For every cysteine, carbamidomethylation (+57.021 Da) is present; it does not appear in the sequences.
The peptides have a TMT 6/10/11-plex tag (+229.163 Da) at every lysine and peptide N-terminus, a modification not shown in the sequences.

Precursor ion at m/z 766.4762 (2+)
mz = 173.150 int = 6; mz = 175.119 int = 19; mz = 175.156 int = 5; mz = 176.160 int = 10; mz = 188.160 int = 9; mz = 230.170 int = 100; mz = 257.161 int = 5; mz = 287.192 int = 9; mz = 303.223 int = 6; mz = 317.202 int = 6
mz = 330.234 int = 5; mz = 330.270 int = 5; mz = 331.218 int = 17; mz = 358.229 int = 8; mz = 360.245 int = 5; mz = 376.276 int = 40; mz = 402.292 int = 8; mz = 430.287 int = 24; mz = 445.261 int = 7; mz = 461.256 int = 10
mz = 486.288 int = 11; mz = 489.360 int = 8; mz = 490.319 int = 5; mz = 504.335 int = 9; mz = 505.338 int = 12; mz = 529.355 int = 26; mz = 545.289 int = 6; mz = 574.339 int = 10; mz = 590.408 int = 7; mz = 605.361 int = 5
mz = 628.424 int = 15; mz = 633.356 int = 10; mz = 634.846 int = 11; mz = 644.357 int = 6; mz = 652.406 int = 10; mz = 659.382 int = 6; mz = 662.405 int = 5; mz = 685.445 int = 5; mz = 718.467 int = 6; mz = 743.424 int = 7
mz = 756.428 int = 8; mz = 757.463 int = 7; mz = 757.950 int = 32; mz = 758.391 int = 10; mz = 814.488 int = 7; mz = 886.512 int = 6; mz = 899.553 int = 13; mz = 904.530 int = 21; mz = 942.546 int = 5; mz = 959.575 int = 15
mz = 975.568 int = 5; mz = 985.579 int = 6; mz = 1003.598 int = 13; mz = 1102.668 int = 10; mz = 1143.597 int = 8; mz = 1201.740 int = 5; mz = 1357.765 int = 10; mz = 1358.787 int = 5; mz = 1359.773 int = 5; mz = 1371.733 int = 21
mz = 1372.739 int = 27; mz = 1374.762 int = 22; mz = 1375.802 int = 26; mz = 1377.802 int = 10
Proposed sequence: TVVVGEQTLK
ID confidence: 99%
Theoretical neutral mass: 1530.9387 Da | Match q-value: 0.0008 | Peptide ends: one end was not made by the enzyme | Residues whose order the peaks leave open: none
Ions assigned:
376.276 y1 +K
489.360 y2 +L
590.408 y3 +T
718.467 y4 +Q
904.530 y6 +GE
1003.598 y7 +V
1102.668 y8 +V
1201.740 y9 +V
331.218 b1 +T
430.287 b2 +V
529.355 b3 +V
628.424 b4 +V
685.445 b5 +G
814.488 b6 +E
942.546 b7 +Q
886.512 y6-H2O
303.223 a1
402.292 a2
230.170 whole tag

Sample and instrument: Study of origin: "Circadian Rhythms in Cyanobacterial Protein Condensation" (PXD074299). The sample was sourced from Synechococcus elongatus PCC 7942 = FACHB-805. Sample details: strain: PCC 7942; time: dusk; extract: insoluble pellet fraction. Protease for the digest: trypsin. Measured on Orbitrap Fusion Lumos (HCD).